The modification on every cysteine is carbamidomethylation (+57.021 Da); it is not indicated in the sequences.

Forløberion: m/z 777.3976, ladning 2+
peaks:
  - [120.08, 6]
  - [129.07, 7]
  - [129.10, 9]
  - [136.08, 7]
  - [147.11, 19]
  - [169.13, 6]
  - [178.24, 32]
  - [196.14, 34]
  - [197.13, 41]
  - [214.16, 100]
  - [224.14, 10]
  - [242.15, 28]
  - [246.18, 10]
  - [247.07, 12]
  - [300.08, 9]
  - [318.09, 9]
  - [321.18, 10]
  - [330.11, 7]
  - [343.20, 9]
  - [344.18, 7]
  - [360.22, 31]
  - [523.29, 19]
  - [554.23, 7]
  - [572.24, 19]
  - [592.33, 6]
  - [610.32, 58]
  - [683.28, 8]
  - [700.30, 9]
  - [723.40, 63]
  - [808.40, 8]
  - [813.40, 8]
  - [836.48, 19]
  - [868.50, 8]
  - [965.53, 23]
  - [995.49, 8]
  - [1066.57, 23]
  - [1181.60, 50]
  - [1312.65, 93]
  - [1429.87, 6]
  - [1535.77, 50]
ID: QIMDTEILSYNVK
Confidence: 99%
PTMs: none; Elemental formula: C68H112N16O23S; Theoretical neutral mass: 1552.7807 Da; Error: -0.0 ppm; Share of listed intensity explained: 67%; Bond coverage: 10 of 12; Organism: Trichoplusia ni
Interpreted peaks: 147.11 = y1, 246.18 = y2, 360.22 = y3, 523.29 = y4, 610.32 = y5, 723.40 = y6, 836.48 = y7, 965.53 = y8, 1181.60 = y10, 1312.65 = y11, 242.15 = b2, 129.10 = y1-H2O, 343.20 = y3-NH3, 224.14 = b2-H2O, 572.24 = b5-NH3, 700.30 = b6-H2O, 214.16 = a2, 247.07 = int MD, 344.18 = int TEI, 136.08 = imm(Y)

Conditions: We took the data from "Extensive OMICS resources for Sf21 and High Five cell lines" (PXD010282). The study covers Spodoptera frugiperda and Trichoplusia ni. Protease for the digest: trypsin. The software merged each recognised isotope cluster into one peak at charge 1.